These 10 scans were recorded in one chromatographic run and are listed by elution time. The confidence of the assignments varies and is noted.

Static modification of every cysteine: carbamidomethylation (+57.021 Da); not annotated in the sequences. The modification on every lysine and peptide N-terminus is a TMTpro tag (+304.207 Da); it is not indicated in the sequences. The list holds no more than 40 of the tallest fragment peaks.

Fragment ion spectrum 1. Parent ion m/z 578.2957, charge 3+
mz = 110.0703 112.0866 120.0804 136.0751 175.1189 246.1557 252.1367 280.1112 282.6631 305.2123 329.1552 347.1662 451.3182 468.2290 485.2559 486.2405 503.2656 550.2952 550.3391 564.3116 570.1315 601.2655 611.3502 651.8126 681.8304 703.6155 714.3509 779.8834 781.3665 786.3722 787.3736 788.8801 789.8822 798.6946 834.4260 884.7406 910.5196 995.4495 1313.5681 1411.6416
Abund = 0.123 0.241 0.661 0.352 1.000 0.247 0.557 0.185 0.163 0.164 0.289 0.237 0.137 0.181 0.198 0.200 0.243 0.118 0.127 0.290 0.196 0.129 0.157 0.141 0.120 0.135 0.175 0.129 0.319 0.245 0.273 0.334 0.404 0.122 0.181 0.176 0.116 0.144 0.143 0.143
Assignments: 175.1189 y1 +R, 347.1662 y3 +GD, 503.2656 y4 +R, 252.1367 y4++, 564.3116 b2 +VC, 779.8834 b10++, 329.1552 y3-H2O, 485.2559 y4-H2O, 486.2405 y4-NH3, 601.2655 y5-NH3, 714.3509 y6-NH3, 112.0866 immonium R-NH3, 120.0804 immonium F, 136.0751 immonium Y, 305.2123 tag ion
Proposed peptides:
* VCFQYLN(deam)RGDR [60%]
* something unlisted [40%]
Neutral mass: 1731.865 Da

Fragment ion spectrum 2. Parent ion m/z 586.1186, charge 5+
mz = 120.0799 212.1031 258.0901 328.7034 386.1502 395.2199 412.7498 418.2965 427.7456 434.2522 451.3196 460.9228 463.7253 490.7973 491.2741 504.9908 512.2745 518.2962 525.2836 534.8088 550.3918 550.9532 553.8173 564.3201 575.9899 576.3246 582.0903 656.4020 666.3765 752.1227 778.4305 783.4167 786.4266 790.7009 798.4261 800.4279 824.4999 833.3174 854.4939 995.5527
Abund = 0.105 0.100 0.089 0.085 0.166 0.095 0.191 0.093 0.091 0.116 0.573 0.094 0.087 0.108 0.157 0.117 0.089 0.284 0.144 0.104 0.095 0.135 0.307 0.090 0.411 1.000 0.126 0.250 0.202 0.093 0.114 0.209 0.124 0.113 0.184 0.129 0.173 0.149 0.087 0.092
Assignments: 451.3196 y1 +K, 798.4261 y11++, 656.4020 b3 +TLH, 328.7034 b3++, 824.4999 b5 +PA, 412.7498 b5++, 518.2962 b7++ +PN, 553.8173 b8++ +A, 666.3765 b10++ +PQ, 386.1502 int QPC
Proposed peptides:
* TLHPAPNAPQPCQ(deam)VSSLSERK [55%]
* something unlisted [45%]
Neutral mass: 2925.557 Da

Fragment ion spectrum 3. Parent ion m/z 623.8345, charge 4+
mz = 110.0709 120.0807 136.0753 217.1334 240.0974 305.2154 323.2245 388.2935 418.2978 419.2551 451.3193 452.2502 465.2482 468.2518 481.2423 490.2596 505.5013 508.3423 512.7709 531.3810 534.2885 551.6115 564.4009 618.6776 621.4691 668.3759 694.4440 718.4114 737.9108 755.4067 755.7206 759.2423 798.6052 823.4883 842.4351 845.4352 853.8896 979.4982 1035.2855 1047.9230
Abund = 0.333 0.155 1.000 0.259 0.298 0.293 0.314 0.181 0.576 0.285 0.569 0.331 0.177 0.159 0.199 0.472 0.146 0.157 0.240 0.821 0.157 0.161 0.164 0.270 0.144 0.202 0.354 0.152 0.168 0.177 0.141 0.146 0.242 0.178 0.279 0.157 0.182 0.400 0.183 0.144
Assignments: 451.3193 y1 +K, 508.3423 y2 +G, 668.3759 y3 +C, 755.4067 y4 +S, 842.4351 y5 +S, 979.4982 y6 +H, 490.2596 y6++, 452.2502 y9+++ +VYI, 418.2978 b1 +I, 531.3810 b2 +I, 694.4440 b3 +Y, 823.4883 b4 +E, 481.2423 y6-H2O++, 110.0709 immonium H, 136.0753 immonium Y, 305.2154 tag ion
Proposed peptides:
* IIYEQEGVYIHSSCGK with an M+1 precursor [99%]
Cleavages seen: 11 of 15
Protein: TBC1 domain family member 15 (TBC1D15, Q8TC07)
Location: 11-26
Neutral mass: 2491.309 Da (M+1 peak)

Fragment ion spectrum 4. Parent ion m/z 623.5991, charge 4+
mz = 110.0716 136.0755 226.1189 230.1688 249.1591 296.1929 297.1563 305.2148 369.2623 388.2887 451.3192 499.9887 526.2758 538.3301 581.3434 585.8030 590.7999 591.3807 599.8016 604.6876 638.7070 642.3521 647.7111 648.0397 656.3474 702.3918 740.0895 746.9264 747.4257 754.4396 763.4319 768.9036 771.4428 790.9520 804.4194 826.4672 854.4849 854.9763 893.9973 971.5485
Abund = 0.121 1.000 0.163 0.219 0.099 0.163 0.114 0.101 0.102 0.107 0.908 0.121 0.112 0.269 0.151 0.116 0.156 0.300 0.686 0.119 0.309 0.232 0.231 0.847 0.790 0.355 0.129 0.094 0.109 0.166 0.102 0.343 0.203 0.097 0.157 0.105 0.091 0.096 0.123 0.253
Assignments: 451.3192 y1 +K, 599.8016 b9++, 656.3474 b10++ +L, 768.9036 b13++ +PAG, 804.4194 b14++ +A, 591.3807 y2-NH3, 296.1929 y2-NH3++, 754.4396 y3-NH3, 746.9264 y11-NH3++, 526.2758 b8-H2O++, 590.7999 b9-H2O++, 226.1189 int PAG, 297.1563 int PAGA, 110.0716 immonium H, 136.0755 immonium Y, 305.2148 tag ion, 747.4257 y11-NH3++ M+1
Proposed peptides:
* LSHEGPGSELPAGALYR(cit)K [40%]
* something unlisted [60%]
Neutral mass: 2490.367 Da

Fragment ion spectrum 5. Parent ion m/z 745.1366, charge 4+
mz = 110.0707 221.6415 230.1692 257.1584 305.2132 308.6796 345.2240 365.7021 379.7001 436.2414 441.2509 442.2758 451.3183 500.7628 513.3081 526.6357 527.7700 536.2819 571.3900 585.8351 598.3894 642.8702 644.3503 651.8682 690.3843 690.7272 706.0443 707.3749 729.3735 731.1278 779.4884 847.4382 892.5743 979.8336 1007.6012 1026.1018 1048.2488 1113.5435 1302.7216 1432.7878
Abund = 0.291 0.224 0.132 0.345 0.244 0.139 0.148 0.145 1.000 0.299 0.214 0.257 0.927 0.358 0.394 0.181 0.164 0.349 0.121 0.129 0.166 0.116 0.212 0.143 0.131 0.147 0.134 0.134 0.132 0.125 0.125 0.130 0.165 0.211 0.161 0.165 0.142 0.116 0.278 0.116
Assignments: 345.2240 y3 +LGR, 571.3900 y5 +LI, 779.4884 y7 +HA, 892.5743 y8 +I, 1007.6012 y9 +D, 847.4382 y15++, 442.2758 b1 +H, 221.6415 b1++, 513.3081 b2 +A, 257.1584 b2++, 644.3503 b3 +M, 379.7001 b4++ +N, 436.2414 b5++ +L, 500.7628 b6++ +E, 536.2819 b7++ +A, 527.7700 b7-NH3++, 110.0707 immonium H, 305.2132 tag ion
Proposed peptides:
* HAMNLEAVNTYE(-h2o)GTH(ox)DIHALILGR [40%]
* something unlisted [60%]
Neutral mass: 2976.517 Da

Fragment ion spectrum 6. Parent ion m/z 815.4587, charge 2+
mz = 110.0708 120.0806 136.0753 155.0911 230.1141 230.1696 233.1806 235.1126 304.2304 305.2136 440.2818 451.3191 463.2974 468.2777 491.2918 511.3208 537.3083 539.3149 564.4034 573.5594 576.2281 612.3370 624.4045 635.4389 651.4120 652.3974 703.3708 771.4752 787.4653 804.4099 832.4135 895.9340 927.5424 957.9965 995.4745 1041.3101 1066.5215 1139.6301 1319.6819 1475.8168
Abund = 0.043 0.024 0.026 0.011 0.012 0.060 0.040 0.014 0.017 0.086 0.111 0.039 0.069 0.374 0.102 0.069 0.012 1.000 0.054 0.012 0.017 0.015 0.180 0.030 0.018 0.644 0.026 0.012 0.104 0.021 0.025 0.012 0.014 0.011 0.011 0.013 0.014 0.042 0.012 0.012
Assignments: 451.3191 y1 +K, 564.4034 y2 +L, 635.4389 y3 +A, 927.5424 y5 +EY, 1139.6301 y7 +PD, 491.2918 b1 +W, 703.3708 b3 +PD, 832.4135 b4 +E, 995.4745 b5 +Y, 1066.5215 b6 +A, 463.2974 a1, 136.0753 immonium Y, 305.2136 tag ion
Proposed peptides:
* WPDEYALK [85%]
* something unlisted [15%]
Error: -1.9 ppm
Cleavages seen: 6 of 7
Protein: Tyrosine-protein phosphatase non-receptor type 11 (PTPN11, Q06124)
Location: 371-378
Neutral mass: 1628.903 Da

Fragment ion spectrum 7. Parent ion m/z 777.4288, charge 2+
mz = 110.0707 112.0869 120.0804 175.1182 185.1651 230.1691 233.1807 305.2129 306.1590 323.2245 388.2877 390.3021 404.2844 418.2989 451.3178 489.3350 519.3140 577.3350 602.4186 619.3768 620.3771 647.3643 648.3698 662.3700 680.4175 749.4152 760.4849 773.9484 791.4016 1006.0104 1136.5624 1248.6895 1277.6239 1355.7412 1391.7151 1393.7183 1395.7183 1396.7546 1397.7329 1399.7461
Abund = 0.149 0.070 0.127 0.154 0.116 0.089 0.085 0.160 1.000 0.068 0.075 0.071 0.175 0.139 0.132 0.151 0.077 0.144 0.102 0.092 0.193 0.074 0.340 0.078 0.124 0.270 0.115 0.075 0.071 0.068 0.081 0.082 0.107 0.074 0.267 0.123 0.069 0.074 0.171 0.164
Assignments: 175.1182 y1 +R, 306.1590 y2 +M, 1136.5624 y10, 418.2989 b1 +L, 489.3350 b2 +A, 602.4186 b3 +L, 1248.6895 b9, 390.3021 a1, 112.0869 immonium R-NH3, 305.2129 tag ion
Proposed peptides:
* LALTTSLEDMR [99%]
Error: -1.6 ppm
Cleavages seen: 5 of 10
Protein: C-1-tetrahydrofolate synthase, cytoplasmic (MTHFD1, P11586)
Location: 573-583
Neutral mass: 1552.843 Da

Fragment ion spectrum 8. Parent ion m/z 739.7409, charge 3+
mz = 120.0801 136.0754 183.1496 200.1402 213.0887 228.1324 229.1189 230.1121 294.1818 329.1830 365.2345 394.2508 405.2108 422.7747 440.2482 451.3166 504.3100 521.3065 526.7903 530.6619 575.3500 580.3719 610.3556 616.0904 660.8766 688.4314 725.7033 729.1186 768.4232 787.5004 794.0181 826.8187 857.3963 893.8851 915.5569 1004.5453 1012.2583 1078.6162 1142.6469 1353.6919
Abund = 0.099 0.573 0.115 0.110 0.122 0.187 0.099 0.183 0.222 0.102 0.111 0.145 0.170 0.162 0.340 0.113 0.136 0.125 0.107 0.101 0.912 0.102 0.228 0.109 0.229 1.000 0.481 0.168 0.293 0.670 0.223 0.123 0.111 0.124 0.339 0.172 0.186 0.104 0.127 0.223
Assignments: 230.1121 y3 +AAS(-h2o), 329.1830 y4 +V, 768.4232 y8, 504.3100 b2 +AQ, 575.3500 b3 +A, 688.4314 b4 +L, 787.5004 b5 +V, 915.5569 b6 +Q, 1078.6162 b7 +Y, 200.1402 int VQ-CO, 228.1324 int VQ, 405.2108 int QYL, 440.2482 int PLTQ, 610.3556 int PLTQVA, 136.0754 immonium Y
Proposed peptides:
* AQALVQYLEEPLTQVAAS(-h2o) [80%]
* AQALVQYLEEPLT(-h2o)QVAAS [5%]
* something unlisted [15%]
The doubt is over which residue is modified.
Protein: Ragulator complex protein LAMTOR2 (LAMTOR2, Q9Y2Q5)
Location: 108-125
Neutral mass: 2216.201 Da

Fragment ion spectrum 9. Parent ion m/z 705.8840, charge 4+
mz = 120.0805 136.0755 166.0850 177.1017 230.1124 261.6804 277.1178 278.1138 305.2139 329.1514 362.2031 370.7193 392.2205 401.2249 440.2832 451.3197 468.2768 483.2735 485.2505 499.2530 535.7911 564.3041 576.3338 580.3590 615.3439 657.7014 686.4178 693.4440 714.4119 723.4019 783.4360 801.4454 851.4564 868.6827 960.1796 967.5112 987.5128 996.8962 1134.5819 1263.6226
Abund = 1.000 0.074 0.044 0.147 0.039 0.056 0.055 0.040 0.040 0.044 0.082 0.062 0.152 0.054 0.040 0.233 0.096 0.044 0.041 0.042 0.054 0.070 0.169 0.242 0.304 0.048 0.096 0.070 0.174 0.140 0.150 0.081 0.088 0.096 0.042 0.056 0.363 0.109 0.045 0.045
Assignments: 451.3197 y1 +K, 580.3590 y2 +E, 693.4440 y3 +L, 576.3338 b3 +AEA, 723.4019 b4 +F, 851.4564 b5 +Q, 120.0805 immonium F, 136.0755 immonium Y, 305.2139 tag ion
Proposed peptides:
* AEAFQLYQEAAQLDMLLEK with an M+1 precursor [90%]
Cleavages seen: 6 of 18
Protein: Flotillin-1 (FLOT1, O75955)
Location: 342-360
Neutral mass: 2819.507 Da (M+1 peak)

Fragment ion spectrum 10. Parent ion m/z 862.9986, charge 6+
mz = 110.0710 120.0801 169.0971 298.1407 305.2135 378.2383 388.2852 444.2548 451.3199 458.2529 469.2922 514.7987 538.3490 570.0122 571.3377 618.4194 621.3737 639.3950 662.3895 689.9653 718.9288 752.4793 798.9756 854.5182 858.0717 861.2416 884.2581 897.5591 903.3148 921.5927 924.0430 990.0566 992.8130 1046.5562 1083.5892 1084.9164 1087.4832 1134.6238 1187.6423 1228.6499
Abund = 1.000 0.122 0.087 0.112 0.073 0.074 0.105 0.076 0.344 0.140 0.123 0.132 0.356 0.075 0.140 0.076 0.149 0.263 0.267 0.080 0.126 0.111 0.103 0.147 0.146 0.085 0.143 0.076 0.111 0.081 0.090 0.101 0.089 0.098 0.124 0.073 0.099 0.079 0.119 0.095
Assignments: 451.3199 y1 +K, 538.3490 y2 +S, 639.3950 y3 +T, 752.4793 y4 +L, 378.2383 b4++, 458.2529 b5++ +C, 514.7987 b6++ +L, 571.3377 b7++ +L, 798.9756 b12++, 924.0430 b14++ +HL, 662.3895 b9-H2O++, 718.9288 b10-H2O++, 169.0971 int PA, 298.1407 int PAE, 110.0710 immonium H, 120.0801 immonium F, 305.2135 tag ion
Proposed peptides:
* LLSHCLLVTLAAHLPAEFTPAVHASLDKFLASVSTVLTSK with an M+2 precursor [90%]
Cleavages seen: 10 of 39
Protein: Hemoglobin subunit alpha (HBA1, P69905)
Location: 101-140
Neutral mass: 5171.948 Da (M+2 peak)

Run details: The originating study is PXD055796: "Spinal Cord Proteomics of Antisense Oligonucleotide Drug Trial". Sample from Homo sapiens. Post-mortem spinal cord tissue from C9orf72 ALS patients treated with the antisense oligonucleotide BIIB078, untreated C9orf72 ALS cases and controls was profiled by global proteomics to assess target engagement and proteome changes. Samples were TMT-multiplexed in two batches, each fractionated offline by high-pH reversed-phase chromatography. Experimental condition: run type: fraction series; material: spinal cord tissue; extract: high-pH reversed-phase peptide fraction; fraction: 87. Proteins were cut into peptides with trypsin. MS/MS on Orbitrap Astral, fragmentation by HCD.